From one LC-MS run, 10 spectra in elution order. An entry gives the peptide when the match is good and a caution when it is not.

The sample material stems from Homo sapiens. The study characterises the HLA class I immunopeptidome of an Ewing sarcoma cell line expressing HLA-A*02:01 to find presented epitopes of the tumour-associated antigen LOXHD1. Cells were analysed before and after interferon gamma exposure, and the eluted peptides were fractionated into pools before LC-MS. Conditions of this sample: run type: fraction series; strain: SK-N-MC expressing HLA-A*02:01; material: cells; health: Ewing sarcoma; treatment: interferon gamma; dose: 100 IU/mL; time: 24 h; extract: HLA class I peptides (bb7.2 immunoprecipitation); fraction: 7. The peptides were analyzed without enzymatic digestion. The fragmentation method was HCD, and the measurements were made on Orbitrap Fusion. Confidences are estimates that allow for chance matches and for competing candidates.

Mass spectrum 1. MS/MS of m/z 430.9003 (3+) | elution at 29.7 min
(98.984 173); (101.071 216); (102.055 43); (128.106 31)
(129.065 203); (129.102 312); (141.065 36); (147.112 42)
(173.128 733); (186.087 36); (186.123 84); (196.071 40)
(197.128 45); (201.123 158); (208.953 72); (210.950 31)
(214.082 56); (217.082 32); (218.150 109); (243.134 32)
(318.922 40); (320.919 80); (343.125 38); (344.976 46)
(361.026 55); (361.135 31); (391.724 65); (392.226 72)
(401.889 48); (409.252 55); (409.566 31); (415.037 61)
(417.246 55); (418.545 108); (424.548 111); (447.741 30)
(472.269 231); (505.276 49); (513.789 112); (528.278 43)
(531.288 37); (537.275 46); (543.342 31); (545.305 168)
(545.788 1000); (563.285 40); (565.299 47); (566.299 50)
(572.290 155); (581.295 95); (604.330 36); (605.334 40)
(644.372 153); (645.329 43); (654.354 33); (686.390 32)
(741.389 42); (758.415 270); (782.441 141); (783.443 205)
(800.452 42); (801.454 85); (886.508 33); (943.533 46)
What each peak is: 417.246 y3 | 545.305 y4 | 644.372 y5 | 758.415 y6 | 886.508 y7 | 943.533 y8 | 472.269 y8^2 | 545.788 y9^2 | 401.889 y10^3 | 201.123 b2 | 243.134 y2-H2O | 528.278 y4-NH3 | 741.389 y6-NH3 | 513.789 y9-CH4SO^2 | 537.275 y9-NH3^2 | 173.128 a2 | 409.566 parent-CH4SO^3 | 186.123 internal-GK | 101.071 immonium Q | 102.055 immonium E
Match: SLM[Oxidation]GKNVQREL (prob. 99%)
PTMs: oxidation on M3
Precursor neutral mass: 1289.679 Da
Residues the ladder does not order: R9-L11

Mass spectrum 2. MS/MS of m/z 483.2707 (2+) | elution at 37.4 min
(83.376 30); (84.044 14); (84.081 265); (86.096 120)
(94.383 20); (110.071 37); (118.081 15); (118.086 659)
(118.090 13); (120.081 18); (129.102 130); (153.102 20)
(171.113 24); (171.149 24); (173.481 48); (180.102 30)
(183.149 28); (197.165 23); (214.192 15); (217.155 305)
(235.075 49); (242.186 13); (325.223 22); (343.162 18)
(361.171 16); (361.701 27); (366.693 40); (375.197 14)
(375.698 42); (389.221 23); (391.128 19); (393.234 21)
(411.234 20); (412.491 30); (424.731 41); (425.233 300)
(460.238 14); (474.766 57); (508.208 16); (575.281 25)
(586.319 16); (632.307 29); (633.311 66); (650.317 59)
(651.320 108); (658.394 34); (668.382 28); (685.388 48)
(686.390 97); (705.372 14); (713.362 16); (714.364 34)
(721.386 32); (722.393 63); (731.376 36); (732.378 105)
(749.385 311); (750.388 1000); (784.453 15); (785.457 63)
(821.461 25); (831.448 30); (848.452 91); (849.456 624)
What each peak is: 118.086 y1 | 217.155 y2 | 242.186 b2 | 389.221 b3 | 650.317 b6 | 749.385 b7 | 375.197 b7^2 | 848.452 b8 | 424.731 b8^2 | 325.223 b3-CH4SO | 586.319 b6-CH4SO | 632.307 b6-H2O | 685.388 b7-CH4SO | 731.376 b7-H2O | 784.453 b8-CH4SO | 214.192 a2 | 721.386 a7 | 361.171 internal-SSSV | 84.081 immonium K-NH3 | 86.096 immonium L/I
Match: KLM[Oxidation]SSSVVV (prob. 99%)
PTMs: oxidation on M3
Precursor neutral mass: 964.527 Da
Residues the ladder does not order: K1-L2

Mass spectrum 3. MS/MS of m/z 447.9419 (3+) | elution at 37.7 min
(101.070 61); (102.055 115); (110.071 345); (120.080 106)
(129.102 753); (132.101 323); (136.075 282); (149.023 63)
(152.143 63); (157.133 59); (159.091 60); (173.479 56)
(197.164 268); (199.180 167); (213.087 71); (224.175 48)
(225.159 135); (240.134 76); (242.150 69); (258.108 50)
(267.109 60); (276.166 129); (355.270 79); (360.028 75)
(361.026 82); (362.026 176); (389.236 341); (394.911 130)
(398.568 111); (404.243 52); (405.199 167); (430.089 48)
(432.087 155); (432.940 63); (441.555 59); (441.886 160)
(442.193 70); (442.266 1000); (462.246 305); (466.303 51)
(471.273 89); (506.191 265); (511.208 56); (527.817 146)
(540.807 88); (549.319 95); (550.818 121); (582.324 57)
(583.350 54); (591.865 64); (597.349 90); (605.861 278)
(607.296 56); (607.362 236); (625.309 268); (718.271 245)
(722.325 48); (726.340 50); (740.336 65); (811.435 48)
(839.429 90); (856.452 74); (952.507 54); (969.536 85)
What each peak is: 132.101 y1 | 550.818 y9^2 | 607.362 y10^2 | 355.270 b3 | 549.319 b9^2 | 605.861 b10^2 | 969.536 y8-H2O | 224.175 b2-H2O | 225.159 b2-NH3 | 466.303 b4-NH3 | 540.807 b9-NH3^2 | 597.349 b10-NH3^2 | 442.266 parent-NH3^3 | 101.070 immonium Q | 102.055 immonium E
Match: KLIQEKKDNLL (prob. 99%)
PTMs: none
Precursor neutral mass: 1340.804 Da
Residues the ladder does not order: Q4-N9
Looks chimeric with: KM[Oxidation]DDPDYWRT (3+, m/z 448.20): 276.166 y2 | 462.246 y3 | 506.191 b4 | 625.309 y4 | 718.271 b6 | 740.336 y5

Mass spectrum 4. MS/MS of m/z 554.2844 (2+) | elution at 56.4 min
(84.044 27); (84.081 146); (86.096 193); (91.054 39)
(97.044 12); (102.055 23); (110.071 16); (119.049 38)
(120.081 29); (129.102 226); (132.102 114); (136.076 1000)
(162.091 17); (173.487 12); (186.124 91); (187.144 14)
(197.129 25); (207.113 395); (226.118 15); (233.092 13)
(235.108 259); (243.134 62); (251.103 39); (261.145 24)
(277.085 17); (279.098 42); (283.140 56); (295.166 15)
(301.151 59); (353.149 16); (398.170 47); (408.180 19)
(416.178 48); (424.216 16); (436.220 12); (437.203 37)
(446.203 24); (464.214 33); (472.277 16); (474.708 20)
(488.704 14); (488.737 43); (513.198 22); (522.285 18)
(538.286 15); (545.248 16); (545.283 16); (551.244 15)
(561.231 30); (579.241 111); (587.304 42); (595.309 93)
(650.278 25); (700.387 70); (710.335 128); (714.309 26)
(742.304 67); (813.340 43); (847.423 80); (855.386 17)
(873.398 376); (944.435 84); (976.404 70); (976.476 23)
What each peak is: 132.102 y1 | 261.145 y2 | 408.180 y3 | 472.277 b4 | 587.304 b5 | 700.387 b6 | 847.423 b7 | 424.216 b7^2 | 488.737 b8^2 | 243.134 y2-H2O | 522.285 parent-CH4SO^2 | 545.283 parent-H2O^2 | 84.044 immonium E-H2O | 84.081 immonium K-NH3 | 86.096 immonium L/I | 102.055 immonium E
Match: KTIEDIM[Oxidation]EL (prob. 80%) or KLSEEIM[Oxidation]EI (prob. 15%)
The fragments do not clearly separate these candidates.
Precursor neutral mass: 1106.554 Da
Looks chimeric with: YAYDGKDYI (2+, m/z 554.25): 235.108 b2 | 295.166 y2 | 398.170 b3 | 513.198 b4 | 538.286 y4 | 595.309 y5 | 710.335 y6 | 813.340 b7 | 873.398 y7 | 944.435 y8 | 976.404 b8

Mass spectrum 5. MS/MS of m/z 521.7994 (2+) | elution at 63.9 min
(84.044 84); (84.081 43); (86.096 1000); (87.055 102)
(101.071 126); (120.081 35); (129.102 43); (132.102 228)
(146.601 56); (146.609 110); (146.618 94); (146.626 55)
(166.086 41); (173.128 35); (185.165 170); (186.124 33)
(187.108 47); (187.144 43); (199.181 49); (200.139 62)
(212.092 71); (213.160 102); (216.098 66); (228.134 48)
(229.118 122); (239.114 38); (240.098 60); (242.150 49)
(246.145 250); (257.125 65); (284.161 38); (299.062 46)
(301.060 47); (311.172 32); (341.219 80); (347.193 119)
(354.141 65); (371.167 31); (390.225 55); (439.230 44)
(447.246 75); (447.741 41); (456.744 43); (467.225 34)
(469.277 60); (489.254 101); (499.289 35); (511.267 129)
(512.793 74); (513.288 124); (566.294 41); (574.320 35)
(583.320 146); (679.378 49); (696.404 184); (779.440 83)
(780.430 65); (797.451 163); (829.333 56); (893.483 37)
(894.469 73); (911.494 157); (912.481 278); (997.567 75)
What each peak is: 132.102 y1 | 246.145 y2 | 347.193 y3 | 574.320 y5 | 213.160 b2 | 341.219 b3 | 469.277 b4 | 583.320 b5 | 696.404 b6 | 797.451 b7 | 911.494 b8 | 228.134 y2-H2O | 229.118 y2-NH3 | 566.294 b5-NH3 | 679.378 b6-NH3 | 779.440 b7-H2O | 780.430 b7-NH3 | 893.483 b8-H2O | 894.469 b8-NH3 | 185.165 a2 | 512.793 parent-H2O^2 | 513.288 parent-NH3^2 | 216.098 internal-TN | 242.150 internal-LQ | 257.125 internal-QQ | 371.167 internal-QQN | 84.044 immonium Q-NH3 | 86.096 immonium L/I | 87.055 immonium N | 101.071 immonium Q
Match: VLQQNLTNI (prob. 99%)
PTMs: none
Precursor neutral mass: 1041.584 Da
Residues the ladder does not order: V1-L2

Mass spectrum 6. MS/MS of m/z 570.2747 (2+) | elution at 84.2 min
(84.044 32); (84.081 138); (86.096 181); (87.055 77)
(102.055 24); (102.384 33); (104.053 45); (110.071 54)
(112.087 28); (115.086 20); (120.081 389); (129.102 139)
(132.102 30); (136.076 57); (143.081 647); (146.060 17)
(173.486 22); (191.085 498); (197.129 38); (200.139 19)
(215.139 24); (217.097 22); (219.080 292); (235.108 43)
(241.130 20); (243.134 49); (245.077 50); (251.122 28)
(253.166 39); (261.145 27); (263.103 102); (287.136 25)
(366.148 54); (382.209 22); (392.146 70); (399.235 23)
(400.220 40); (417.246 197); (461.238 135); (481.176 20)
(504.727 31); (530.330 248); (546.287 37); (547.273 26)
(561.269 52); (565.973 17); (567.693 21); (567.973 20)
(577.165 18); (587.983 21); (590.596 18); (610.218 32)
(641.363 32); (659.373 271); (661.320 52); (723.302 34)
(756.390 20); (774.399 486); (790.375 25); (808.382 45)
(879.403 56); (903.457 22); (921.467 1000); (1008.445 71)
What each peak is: 132.102 y1 | 261.145 y2 | 417.246 y3 | 530.330 y4 | 659.373 y5 | 774.399 y6 | 921.467 y7 | 461.238 y7^2 | 219.080 b2 | 366.148 b3 | 481.176 b4 | 610.218 b5 | 723.302 b6 | 879.403 b7 | 1008.445 b8 | 504.727 b8^2 | 243.134 y2-H2O | 399.235 y3-H2O | 400.220 y3-NH3 | 641.363 y5-H2O | 756.390 y6-H2O | 903.457 y7-H2O | 191.085 a2 | 561.269 parent-H2O^2 | 235.108 internal-FD-CO | 245.077 internal-DE | 263.103 internal-FD | 392.146 internal-FDE | 84.044 immonium E-H2O | 86.096 immonium L/I | 102.055 immonium E | 104.053 immonium M | 112.087 immonium R-NH3 | 120.081 immonium F
Match: SMFDEIREI (prob. 99%)
PTMs: none
Precursor neutral mass: 1138.535 Da
Residues the ladder does not order: S1-M2

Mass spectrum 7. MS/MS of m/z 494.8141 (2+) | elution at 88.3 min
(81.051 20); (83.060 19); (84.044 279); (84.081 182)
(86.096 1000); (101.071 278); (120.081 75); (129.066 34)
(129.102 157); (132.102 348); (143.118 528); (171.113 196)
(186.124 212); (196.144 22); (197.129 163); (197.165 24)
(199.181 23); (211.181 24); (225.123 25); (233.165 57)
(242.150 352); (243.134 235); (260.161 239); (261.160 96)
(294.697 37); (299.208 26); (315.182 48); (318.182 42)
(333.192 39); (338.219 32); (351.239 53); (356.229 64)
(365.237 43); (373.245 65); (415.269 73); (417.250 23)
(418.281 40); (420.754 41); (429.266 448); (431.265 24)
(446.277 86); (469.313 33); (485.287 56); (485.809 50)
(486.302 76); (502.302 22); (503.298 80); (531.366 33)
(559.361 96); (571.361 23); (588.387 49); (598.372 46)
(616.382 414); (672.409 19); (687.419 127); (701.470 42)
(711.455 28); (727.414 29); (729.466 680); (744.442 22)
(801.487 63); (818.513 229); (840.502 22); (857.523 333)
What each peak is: 132.102 y1 | 260.161 y2 | 373.245 y3 | 818.513 y7 | 171.113 b2 | 356.229 b4 | 503.298 b5 | 616.382 b6 | 729.466 b7 | 365.237 b7^2 | 857.523 b8 | 429.266 b8^2 | 242.150 y2-H2O | 243.134 y2-NH3 | 801.487 y7-NH3 | 338.219 b4-H2O | 485.287 b5-H2O | 598.372 b6-H2O | 711.455 b7-H2O | 840.502 b8-NH3 | 420.754 b8-NH3^2 | 143.118 a2 | 588.387 a6 | 701.470 a7 | 485.809 parent-H2O^2 | 486.302 parent-NH3^2 | 186.124 internal-GK | 233.165 internal-FL-CO | 261.160 internal-FL | 299.208 internal-LGK | 333.192 internal-GKF | 446.277 internal-LGKF | 502.302 internal-FLIQ | 84.044 immonium Q-NH3 | 84.081 immonium K-NH3 | 86.096 immonium L/I | 101.071 immonium Q | 120.081 immonium F
Match: GLGKFLIQI (prob. 98%)
PTMs: none
Precursor neutral mass: 987.614 Da
Residues the ladder does not order: G1-L2, G3-K4

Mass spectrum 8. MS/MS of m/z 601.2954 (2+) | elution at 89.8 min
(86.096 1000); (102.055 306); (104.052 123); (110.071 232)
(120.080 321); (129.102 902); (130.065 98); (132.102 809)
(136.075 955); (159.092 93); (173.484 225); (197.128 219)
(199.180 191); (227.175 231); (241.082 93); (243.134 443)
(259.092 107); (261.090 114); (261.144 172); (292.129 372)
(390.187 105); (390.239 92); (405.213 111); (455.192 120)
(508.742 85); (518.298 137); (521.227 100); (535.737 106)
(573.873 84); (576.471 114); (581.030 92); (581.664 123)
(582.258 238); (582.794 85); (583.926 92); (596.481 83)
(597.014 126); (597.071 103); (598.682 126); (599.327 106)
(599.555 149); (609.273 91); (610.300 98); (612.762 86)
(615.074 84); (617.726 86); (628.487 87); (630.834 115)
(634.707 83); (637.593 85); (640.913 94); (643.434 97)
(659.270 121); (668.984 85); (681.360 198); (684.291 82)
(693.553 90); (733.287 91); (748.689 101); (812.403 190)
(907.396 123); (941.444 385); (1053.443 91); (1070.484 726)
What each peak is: 132.102 y1 | 261.144 y2 | 390.187 y3 | 521.227 y4 | 684.291 y5 | 227.175 b2 | 390.239 b3 | 518.298 b4 | 681.360 b5 | 812.403 b6 | 941.444 b7 | 1070.484 b8 | 243.134 y2-H2O | 199.180 a2 | 241.082 internal-EE-H2O | 259.092 internal-EE | 261.090 internal-ME | 292.129 internal-YQ | 405.213 internal-IYQ | 455.192 internal-YQY | 86.096 immonium L/I | 102.055 immonium E | 104.052 immonium M | 136.075 immonium Y
Match: IIYQYMEEI (prob. 99%)
PTMs: none
Precursor neutral mass: 1200.576 Da
Residues the ladder does not order: none

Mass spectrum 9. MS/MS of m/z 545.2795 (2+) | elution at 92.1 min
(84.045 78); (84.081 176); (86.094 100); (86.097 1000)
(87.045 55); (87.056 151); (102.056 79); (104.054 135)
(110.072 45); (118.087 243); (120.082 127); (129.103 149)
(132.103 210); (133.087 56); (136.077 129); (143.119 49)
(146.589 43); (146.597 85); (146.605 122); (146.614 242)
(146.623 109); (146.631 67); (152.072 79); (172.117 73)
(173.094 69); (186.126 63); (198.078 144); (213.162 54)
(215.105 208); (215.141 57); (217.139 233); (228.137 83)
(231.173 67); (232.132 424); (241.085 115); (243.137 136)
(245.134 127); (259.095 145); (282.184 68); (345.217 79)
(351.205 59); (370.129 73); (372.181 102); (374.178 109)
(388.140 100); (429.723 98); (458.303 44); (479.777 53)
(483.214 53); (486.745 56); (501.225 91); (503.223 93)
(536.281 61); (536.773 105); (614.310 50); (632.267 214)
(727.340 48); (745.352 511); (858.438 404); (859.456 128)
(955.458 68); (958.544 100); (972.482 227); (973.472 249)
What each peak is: 118.087 y1 | 232.132 y2 | 345.217 y3 | 458.303 y4 | 245.134 b2 | 374.178 b3 | 503.223 b4 | 632.267 b5 | 745.352 b6 | 858.438 b7 | 972.482 b8 | 215.105 y2-NH3 | 727.340 b6-H2O | 955.458 b8-NH3 | 217.139 a2 | 536.281 parent-H2O^2 | 536.773 parent-NH3^2 | 215.141 internal-LE-CO | 228.137 internal-LN | 241.085 internal-EE-H2O | 243.137 internal-LE | 259.095 internal-EE | 370.129 internal-EEE-H2O | 372.181 internal-LEE | 388.140 internal-EEE | 501.225 internal-LEEE | 84.045 immonium E-H2O | 86.097 immonium L/I | 87.056 immonium N | 102.056 immonium E | 104.054 immonium M
Match: MLEEELLNV (prob. 99%)
PTMs: none
Precursor neutral mass: 1088.544 Da
Residues the ladder does not order: M1-L2

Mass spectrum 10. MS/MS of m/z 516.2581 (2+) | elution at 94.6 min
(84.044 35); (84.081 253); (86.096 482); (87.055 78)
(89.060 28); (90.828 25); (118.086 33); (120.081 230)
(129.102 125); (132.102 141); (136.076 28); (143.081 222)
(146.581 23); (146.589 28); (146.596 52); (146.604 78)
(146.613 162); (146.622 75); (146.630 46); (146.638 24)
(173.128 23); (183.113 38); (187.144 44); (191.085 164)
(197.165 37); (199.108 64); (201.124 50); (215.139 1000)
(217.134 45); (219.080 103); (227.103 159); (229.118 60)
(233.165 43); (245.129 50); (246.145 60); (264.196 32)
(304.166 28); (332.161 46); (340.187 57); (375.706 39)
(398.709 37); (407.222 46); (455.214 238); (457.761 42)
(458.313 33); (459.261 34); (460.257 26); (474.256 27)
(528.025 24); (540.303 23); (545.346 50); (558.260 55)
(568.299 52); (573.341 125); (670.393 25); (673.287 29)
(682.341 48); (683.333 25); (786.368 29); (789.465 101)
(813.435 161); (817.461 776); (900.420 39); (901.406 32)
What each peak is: 132.102 y1 | 246.145 y2 | 474.256 y4 | 813.435 y7 | 219.080 b2 | 558.260 b5 | 673.287 b6 | 786.368 b7 | 900.420 b8 | 229.118 y2-NH3 | 191.085 a2 | 340.187 internal-PEI | 455.214 internal-PEID | 568.299 internal-PEIDL | 682.341 internal-PEIDLN | 84.044 immonium E-H2O | 86.096 immonium L/I | 87.055 immonium N
Match: SMPEIDLNL (prob. 98%)
PTMs: none
Precursor neutral mass: 1030.502 Da
Residues the ladder does not order: S1-M2, P3-I5